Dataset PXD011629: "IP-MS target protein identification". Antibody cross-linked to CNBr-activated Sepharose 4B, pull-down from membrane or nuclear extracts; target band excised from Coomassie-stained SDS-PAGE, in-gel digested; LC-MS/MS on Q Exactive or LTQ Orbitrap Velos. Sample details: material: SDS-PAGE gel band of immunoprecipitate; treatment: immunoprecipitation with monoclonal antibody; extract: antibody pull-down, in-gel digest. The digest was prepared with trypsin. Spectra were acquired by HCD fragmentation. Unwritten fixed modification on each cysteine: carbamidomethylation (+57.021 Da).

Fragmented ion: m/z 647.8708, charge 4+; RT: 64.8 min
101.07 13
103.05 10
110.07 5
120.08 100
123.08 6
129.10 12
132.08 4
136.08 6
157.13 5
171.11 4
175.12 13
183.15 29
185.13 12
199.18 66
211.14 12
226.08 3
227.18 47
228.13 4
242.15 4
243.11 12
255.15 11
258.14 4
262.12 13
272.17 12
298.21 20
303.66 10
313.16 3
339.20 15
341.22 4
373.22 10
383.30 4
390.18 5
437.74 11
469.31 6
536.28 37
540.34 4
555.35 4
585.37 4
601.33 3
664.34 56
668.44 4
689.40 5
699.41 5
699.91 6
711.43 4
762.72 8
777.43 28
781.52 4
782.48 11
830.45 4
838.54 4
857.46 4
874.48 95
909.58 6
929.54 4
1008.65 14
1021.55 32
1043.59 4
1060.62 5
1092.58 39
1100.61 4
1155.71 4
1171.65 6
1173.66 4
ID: ILALEKLGAVFNQVAFPLQYTPR
Confidence: firm, 99%
Other contenders: none found
PTMs: none | Formula: C123H194N30O31 | Calculated monoisotopic mass: 2587.4526 Da | Precursor error: +0.6 ppm | Observed mass: 2587.454 Da | Order not shown by the fragments: L4-E5, N12-Q13
Peaks accounted for: F immonium 120.08, y_7 874.48, a_2 199.18, y_5 664.34, b_2 227.18, y_9 1092.58, y_4 536.28, y_8 1021.55, internal-PL-28 183.15, y_6 777.43, b_3 298.21, internal-PLQ 339.20, b_10 1008.65, internal-FN 262.12, y_1 175.12, Q immonium 101.07, internal-NQ 243.11, internal-LA 185.13, y_2 272.17, internal-PL 211.14, y_2-17 255.15, y_7^2 437.74, y_3 373.22, Y immonium 136.08, b_13^2 M+1 699.91, b_9 909.58, internal-LA-28 157.13, b_13^2 699.41, internal-FNQ 390.18, internal-QV 228.13, internal-LQ 242.15, b_11 1155.71, internal-EK 258.14, internal-LG 171.11, internal-LGAV 341.22, b_5 540.34, b_8 838.54, y_7-17 857.46, b_7 781.52, b_6 668.44